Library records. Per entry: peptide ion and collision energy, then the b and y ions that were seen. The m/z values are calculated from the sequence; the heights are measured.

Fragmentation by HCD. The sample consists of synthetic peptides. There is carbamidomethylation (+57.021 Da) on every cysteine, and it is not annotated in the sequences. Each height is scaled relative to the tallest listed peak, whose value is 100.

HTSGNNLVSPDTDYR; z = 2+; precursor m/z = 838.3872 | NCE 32
175.119:8 = y1+
239.114:57 = b2+
326.146:2 = b3+
338.182:100 = y2+
383.167:2 = b4+
453.209:2 = y3+
497.210:5 = b5+
554.257:27 = y4+
611.253:7 = b6+
724.337:13 = b7+
766.337:29 = y6+
823.406:21 = b8+
853.369:52 = y7+
910.438:12 = b9+
952.437:30 = y8+
1065.521:11 = y9+
1122.517:5 = b11+
1179.564:8 = y10+
1223.565:1 = b12+
1293.607:5 = y11+
1338.592:13 = b13+
1350.628:12 = y12+
1437.661:46 = y13+
1501.655:2 = b14+
1538.708:19 = y14+

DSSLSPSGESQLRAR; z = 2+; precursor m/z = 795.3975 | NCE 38
175.119:27 = y1+
203.066:11 = b2+
246.156:11 = y2+
290.098:26 = b3+
402.257:4 = y3+
403.182:8 = b4+
458.752:6 = y8++
490.214:6 = b5+
502.268:2 = y9++
515.341:2 = y4+
550.794:52 = y10++
594.310:31 = y11++
643.400:1 = y5+
650.852:9 = y12++
694.368:14 = y13++
730.432:12 = y6+
737.884:100 = y14++
916.496:5 = y8+
1003.528:7 = y9+
1100.581:32 = y10+
1187.613:15 = y11+

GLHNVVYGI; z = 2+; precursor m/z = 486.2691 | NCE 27
132.102:60 = y1+
171.113:10 = b2+
189.123:100 = y2+
308.172:15 = b3+
310.679:2 = b6++
352.187:42 = y3+
422.215:24 = b4+
521.283:76 = b5+
620.352:96 = b6+
783.415:48 = b7+
840.436:45 = b8+

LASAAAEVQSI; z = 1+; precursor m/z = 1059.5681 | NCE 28
132.102:3 = y1+
185.128:3 = b2+
219.134:1 = y2+
272.160:6 = b3+
343.198:16 = b4+
347.193:21 = y3+
414.235:44 = b5+
446.261:8 = y4+
485.272:39 = b6+
575.304:6 = y5+
614.314:100 = b7+
646.341:6 = y6+
713.383:55 = b8+
717.378:4 = y7+
788.415:2 = y8+
841.441:17 = b9+
875.447:2 = y9+
928.473:11 = b10+
946.484:1 = y10+

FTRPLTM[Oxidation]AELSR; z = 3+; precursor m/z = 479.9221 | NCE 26
175.119:7 = y1+
188.121:1 = y3++
203.116:1 = b3++
249.123:8 = b2+
251.642:1 = b4++
252.642:1 = y4++
262.151:17 = y2+
288.161:3 = y5++
308.184:3 = b5++
358.708:13 = b6++
361.679:17 = y6++
375.235:54 = y3+
405.224:11 = b3+
412.203:11 = y7++
432.226:28 = b7++
467.744:19 = b8++
468.745:2 = y8++
502.277:1 = b4+
504.278:54 = y4+
517.271:7 = y9++
532.266:6 = b9++
575.315:100 = y5+
588.808:1 = b10++
595.322:51 = y10++
615.361:28 = b5+
632.324:1 = b11++
645.845:71 = y11++
716.409:25 = b6+
722.350:17 = y6+
823.398:3 = y7+
863.444:8 = b7+
934.482:5 = b8+
936.482:1 = y8+
1033.535:1 = y9+
1063.524:2 = b9+

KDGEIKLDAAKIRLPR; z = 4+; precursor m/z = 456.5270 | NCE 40
175.119:19 = y1+
193.132:1 = y3++
244.129:9 = b2+
271.182:2 = y4++
272.172:11 = y2+
301.151:2 = b3+
308.875:1 = y8+++
327.724:3 = y5++
347.217:1 = y9+++
384.912:1 = y10+++
385.256:9 = y3+
391.772:5 = y6++
392.732:1 = b7++
427.290:11 = y7++
427.610:5 = y11+++
430.193:7 = b4+
462.809:100 = y8++
465.305:1 = y12+++
508.319:1 = y13+++
520.322:72 = y9++
527.326:4 = y14+++
541.357:3 = y4+
543.277:5 = b5+
565.669:4 = y15+++
576.864:70 = y10++
640.912:30 = y11++
654.441:2 = y5+
671.372:2 = b6+
697.454:7 = y12++
761.975:1 = y13++
782.536:1 = y6+
853.573:1 = y7+
924.610:1 = y8+
1039.637:1 = y9+
1152.721:1 = y10+

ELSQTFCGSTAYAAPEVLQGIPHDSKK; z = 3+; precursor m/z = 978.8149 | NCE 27
147.113:7 = y1+
243.134:15 = b2+
330.166:5 = b3+
362.240:7 = y3+
458.225:5 = b4+
477.267:7 = y4+
559.272:6 = b5+
614.326:3 = y5+
706.341:3 = b6+
711.378:100 = y6+
724.399:39 = y13++
759.917:15 = y14++
795.436:7 = y15++
824.462:7 = y7+
876.968:12 = y16++
881.484:28 = y8+
912.486:9 = y17++
963.010:10 = y18++
1006.526:7 = y19++
1009.543:11 = y9+
1035.037:39 = y20++
1115.052:49 = y21++
1122.627:14 = y10+
1182.510:5 = b11+
1188.586:45 = y22++
1221.695:4 = y11+
1239.110:36 = y23++
1303.139:4 = y24++
1346.655:10 = y25++
1447.790:56 = y13+
1518.828:18 = y14+
1589.865:9 = y15+
1752.928:6 = y16+

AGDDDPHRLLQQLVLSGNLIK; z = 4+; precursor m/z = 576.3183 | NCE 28
129.066:3 = b2+
147.113:4 = y1+
187.144:11 = y3++
244.093:2 = b3+
260.197:2 = y2+
316.192:2 = y6++
359.120:1 = b4+
372.734:4 = y7++
373.281:1 = y3+
422.269:1 = y8++
449.553:13 = b12+++
474.147:9 = b5+
487.248:2 = b13+++
487.324:1 = y4+
489.225:2 = b9++
544.345:11 = y5+
545.767:3 = b10++
606.869:1 = y11++
609.797:22 = b11++
610.375:3 = y16+++
631.377:38 = y6+
673.826:100 = b12++
719.387:1 = b20+++
725.402:2 = y19+++
730.368:41 = b13++
744.461:62 = y7+
779.902:14 = b14++
798.004:1 = y14++
836.444:2 = b15++
843.530:19 = y8+
956.614:2 = y9+
965.492:1 = b18++
1090.528:3 = b10+
1218.586:2 = b11+

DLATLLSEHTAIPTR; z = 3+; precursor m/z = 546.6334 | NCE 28
175.119:3 = y1+
187.113:1 = y3++
229.118:44 = b2+
276.167:1 = y2+
300.155:11 = b3+
373.219:26 = y3+
398.227:6 = y7++
401.203:5 = b4+
462.749:2 = y8++
486.303:7 = y4+
506.265:18 = y9++
514.287:1 = b5+
557.341:9 = y5+
562.807:34 = y10++
619.349:28 = y11++
627.371:1 = b6+
658.388:13 = y6+
669.872:54 = y12++
705.391:100 = y13++
795.447:11 = y7+
924.490:6 = y8+
1011.522:12 = y9+
1124.606:4 = y10+
1152.589:1 = b11+

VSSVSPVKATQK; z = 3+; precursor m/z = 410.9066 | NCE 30
147.113:57 = y1+
187.108:54 = b2+
274.140:21 = b3+
275.171:3 = y2+
376.219:9 = y3+
386.240:64 = y7++
429.756:95 = y8++
447.256:16 = y4+
479.290:22 = y9++
522.806:48 = y10++
566.322:100 = y11++
575.351:25 = y5+
656.361:3 = b7+
674.420:12 = y6+
771.472:77 = y7+
858.504:64 = y8+
957.573:7 = y9+

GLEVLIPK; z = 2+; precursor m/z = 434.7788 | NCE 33
147.113:8 = y1+
171.113:25 = b2+
244.166:100 = y2+
300.155:10 = b3+
357.250:12 = y3+
399.224:3 = b4+
470.334:7 = y4+
569.402:12 = y5+
698.445:21 = y6+